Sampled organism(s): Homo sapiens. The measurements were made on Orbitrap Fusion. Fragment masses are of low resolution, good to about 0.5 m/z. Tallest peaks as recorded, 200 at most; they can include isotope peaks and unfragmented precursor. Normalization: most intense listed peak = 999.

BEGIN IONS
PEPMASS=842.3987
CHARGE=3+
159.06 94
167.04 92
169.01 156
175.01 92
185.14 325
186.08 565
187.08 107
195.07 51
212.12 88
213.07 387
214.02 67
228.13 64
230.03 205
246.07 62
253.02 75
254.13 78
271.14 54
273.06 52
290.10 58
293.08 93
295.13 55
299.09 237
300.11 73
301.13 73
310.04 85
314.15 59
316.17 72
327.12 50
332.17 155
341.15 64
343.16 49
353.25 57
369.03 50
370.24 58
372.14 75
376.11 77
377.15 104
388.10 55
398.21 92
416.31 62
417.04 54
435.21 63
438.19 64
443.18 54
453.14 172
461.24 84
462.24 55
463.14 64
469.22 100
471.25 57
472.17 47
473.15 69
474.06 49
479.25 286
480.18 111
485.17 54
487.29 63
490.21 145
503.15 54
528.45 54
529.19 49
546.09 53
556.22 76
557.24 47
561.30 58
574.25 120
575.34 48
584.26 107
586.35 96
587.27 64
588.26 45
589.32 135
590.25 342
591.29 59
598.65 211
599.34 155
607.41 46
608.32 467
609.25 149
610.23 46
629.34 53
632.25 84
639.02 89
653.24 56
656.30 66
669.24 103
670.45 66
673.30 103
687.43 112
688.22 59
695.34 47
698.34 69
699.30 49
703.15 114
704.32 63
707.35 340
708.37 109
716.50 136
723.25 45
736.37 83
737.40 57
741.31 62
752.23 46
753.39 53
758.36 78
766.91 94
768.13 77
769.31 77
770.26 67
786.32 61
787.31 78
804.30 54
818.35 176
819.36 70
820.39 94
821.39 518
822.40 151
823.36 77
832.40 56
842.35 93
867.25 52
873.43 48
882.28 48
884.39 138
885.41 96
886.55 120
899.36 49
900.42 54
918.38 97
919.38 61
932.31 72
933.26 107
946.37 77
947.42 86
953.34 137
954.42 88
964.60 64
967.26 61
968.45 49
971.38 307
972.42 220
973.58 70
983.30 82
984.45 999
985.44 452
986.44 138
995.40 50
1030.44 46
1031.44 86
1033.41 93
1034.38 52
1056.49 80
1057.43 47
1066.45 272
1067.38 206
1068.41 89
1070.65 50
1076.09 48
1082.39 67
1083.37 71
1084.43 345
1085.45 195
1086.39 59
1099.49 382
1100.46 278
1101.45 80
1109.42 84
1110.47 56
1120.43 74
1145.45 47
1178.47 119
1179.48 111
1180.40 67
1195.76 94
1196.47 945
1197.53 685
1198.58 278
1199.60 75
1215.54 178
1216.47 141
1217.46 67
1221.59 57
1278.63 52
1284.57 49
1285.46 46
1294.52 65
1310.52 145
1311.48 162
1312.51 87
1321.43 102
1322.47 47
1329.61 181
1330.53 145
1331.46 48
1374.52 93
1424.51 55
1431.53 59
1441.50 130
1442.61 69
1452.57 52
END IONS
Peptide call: ANIVAYHDSIMNPDYNVEFFR(+10)
Conf.: 0.99
Also possible: none
Modified residues: a heavy SILAC label on R21
Formula: C108[13C]6H163N25[15N]4O34S
Mass error: +0.9 ppm
Protein: SUMO-activating enzyme subunit 2 (UBA2, Q9UBT2)
Position in protein: 87-107
Protein's organism: Homo sapiens
Measured neutral mass: 2524.174 Da
Residues the ladder does not order: A1-N2, H7-D8
Peak assignments: 185.14: y1, 332.17: y2, 479.25: y3, 608.32: y4, 707.35: y5, 821.39: y6, 984.45: y7, 1099.49: y8, 1196.47: y9, 1310.52: y10, 947.42: y15 2+, 186.08: b2, 299.09: b3, 398.21: b4, 469.22: b5, 884.39: b8, 971.38: b9, 1084.43: b10, 1215.54: b11, 1329.61: b12, 461.24: y3-H2O, 590.25: y4-H2O, 169.01: b2-NH3, 271.14: a3, 167.04: y1-H2O or y2 2+, 632.25: b6 or y15 3+, 480.18: y3 isotope, 609.25: y4 isotope, 708.37: y5 isotope, 822.40: y6 isotope, 885.41: b8 isotope, 972.42: b9 isotope, 985.44: y7 isotope, 1085.45: b10 isotope, 1100.46: y8 isotope, 1197.53: y9 isotope, 1216.47: b11 isotope, 1330.53: b12 isotope